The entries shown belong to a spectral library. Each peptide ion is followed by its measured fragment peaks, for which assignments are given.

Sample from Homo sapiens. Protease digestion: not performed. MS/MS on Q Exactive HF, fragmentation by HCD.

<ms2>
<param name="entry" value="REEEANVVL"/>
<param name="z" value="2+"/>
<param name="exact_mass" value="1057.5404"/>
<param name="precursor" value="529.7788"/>
<mzs>84.045 84.081 86.097 87.056 88.040 101.072 102.055 118.087 120.081 129.103 132.102 136.076 141.103 155.118 157.134 183.113 186.088 200.140 211.547 213.387 216.098 219.134 226.119 228.135 231.171 239.150 240.135 242.150 243.134 257.161 260.197 280.129 308.140 315.167 327.131 339.167 343.198 356.193 365.163 370.246 371.229 388.256 392.187 398.203 414.697 426.198 443.225 487.325 542.269 544.238 615.274 701.322 702.415 729.318 747.341 765.349 800.390 813.449 828.385 830.475 899.461 927.454 953.544 954.545</mzs>
<intensities>6 7 33 9 14 13 4 3 4 25 19 16 3 4 7 9 3 54 3 4 6 4 4 13 21 4 10 3 3 4 14 3 7 3 4 3 3 7 6 4 4 4 3 3 7 4 5 3 5 13 12 3 9 100 4 5 53 8 73 8 5 8 4 4</intensities>
<ann>"imm E-H2O" "" "imm L/I" "imm N" "" "" "imm E" "" "" "" "y1" "" "" "" "" "" "internal AN" "" "" "" "" "" "" "" "y2" "" "" "" "" "" "" "" "b5^2+" "" "" "" "" "" "b6^2+" "" "" "" "" "" "b7^2+" "" "" "" "" "b4" "b5" "a6" "" "b6" "" "" "a7" "" "b7" "" "a8" "b8" "" ""</ann>
</ms2>
Match confidence: 98%

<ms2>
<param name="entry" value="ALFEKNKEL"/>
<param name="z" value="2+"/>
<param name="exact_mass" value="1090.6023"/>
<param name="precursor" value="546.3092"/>
<mzs>84.045 84.082 86.097 102.056 110.072 120.081 129.103 132.102 136.076 143.082 157.134 173.093 185.129 189.087 191.085 197.129 201.088 211.843 211.856 214.119 217.082 226.119 231.171 233.166 240.134 243.134 249.124 277.119 332.198 344.176 371.242 372.189 374.705 377.691 378.191 379.696 388.701 389.241 413.228 413.730 427.727 445.243 454.249 466.763 471.757 480.762 489.766 500.285 503.282 510.791 519.256 611.315 629.325 631.379 647.352 742.409 744.365 755.378 758.385 760.422 776.395 854.446 889.477 907.490</mzs>
<intensities>5 14 68 10 6 44 41 35 13 7 100 6 42 6 5 6 9 5 6 5 6 5 4 5 7 20 8 9 7 6 5 5 5 5 7 7 13 5 5 10 6 10 42 5 7 14 7 8 8 15 6 8 6 16 10 5 6 10 11 13 14 6 6 30</intensities>
<ann>"imm E-H2O" "imm K-NH3" "imm L/I" "imm E" "" "imm F" "" "y1" "" "" "a2" "" "b2" "" "" "" "" "" "" "" "" "" "" "" "" "y2-H2O" "internal FE-CO" "internal FE" "b3" "" "internal KNK" "internal EKN" "" "" "" "" "" "y3" "" "" "" "y7-H2O^2+" "y7^2+" "" "b8-H2O^2+" "b8^2+" "" "internal EKNK" "y4" "y8^2+" "internal FEKN" "" "" "y5" "" "y6-H2O" "" "" "" "y6" "" "" "y7-H2O" "y7"</ann>
</ms2>
Match confidence: 99%

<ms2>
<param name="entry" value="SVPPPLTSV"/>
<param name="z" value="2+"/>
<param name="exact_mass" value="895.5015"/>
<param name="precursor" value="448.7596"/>
<mzs>70.066 72.081 73.047 84.081 85.102 86.097 91.058 92.058 93.055 118.087 120.081 126.055 129.103 132.102 143.118 149.024 149.045 151.042 159.113 167.034 167.056 169.052 187.108 189.087 195.113 205.119 212.734 223.064 224.063 225.043 234.098 288.164 295.120 304.125 308.198 324.689 337.698 343.015 359.028 360.028 361.026 362.026 363.023 390.170 391.233 399.179 405.251 409.175 409.246 413.240 418.179 421.066 426.178 431.087 433.083 462.271 488.287 506.299 516.304 575.320 593.330 595.345 613.356 710.410</mzs>
<intensities>14 42 5 4 4 27 19 4 4 31 6 7 7 7 4 9 7 5 100 6 10 8 28 5 6 37 14 5 4 4 4 5 4 5 4 4 10 11 4 14 42 50 31 4 9 4 14 5 5 4 3 4 4 4 4 5 19 7 5 10 7 4 14 15</intensities>
<ann>"imm P" "imm V" "" "" "" "imm L/I" "" "" "" "y1" "" "" "" "" "" "" "" "" "a2" "" "" "" "b2" "internal TS" "internal PP" "y2" "" "" "" "" "" "" "" "" "internal PPL" "" "" "" "" "" "" "" "" "" "internal VPPP" "" "internal PPPL" "" "internal PPLT" "" "" "" "" "" "" "" "" "internal PPPLT" "y5" "" "internal PPPLTS" "y6-H2O" "y6" "y7"</ann>
</ms2>
Match confidence: 99%

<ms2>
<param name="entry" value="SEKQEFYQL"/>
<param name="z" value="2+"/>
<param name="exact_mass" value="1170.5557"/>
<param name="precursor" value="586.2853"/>
<mzs>84.045 84.081 86.097 101.072 120.081 129.103 132.102 136.076 143.118 171.113 173.129 181.097 189.087 197.129 197.165 200.140 201.087 201.124 211.306 217.082 239.150 240.134 242.150 243.134 257.161 258.109 258.145 260.161 283.144 288.119 292.129 299.208 305.146 327.203 342.251 356.182 361.179 369.178 370.245 386.203 398.203 405.177 406.197 416.214 430.231 438.199 440.215 442.711 455.225 458.224 473.236 499.289 527.286 533.270 550.299 558.274 558.325 568.310 602.279 696.336 732.323 749.345 895.384 912.414</mzs>
<intensities>18 78 35 26 25 71 25 100 7 7 7 12 24 8 8 33 5 7 19 47 8 7 31 29 7 6 5 14 7 24 14 22 14 19 9 6 15 7 23 5 6 7 8 19 6 5 11 8 56 8 68 5 10 11 7 6 85 28 13 12 7 22 6 8</intensities>
<ann>"imm E-H2O" "imm K-NH3" "imm L/I" "imm Q" "imm F" "" "y1" "imm Y" "" "" "" "" "a2" "" "" "" "" "" "" "b2" "" "" "y2-H2O" "y2-NH3" "" "" "" "y2" "" "" "" "" "" "" "" "" "" "" "" "internal EKQ" "" "internal QEF" "y3-NH3" "" "" "" "" "" "b4-H2O" "" "b4" "" "" "internal KQEF" "" "" "" "" "b5" "" "b6-NH3" "b6" "b7-NH3" "b7"</ann>
</ms2>
Match confidence: 99%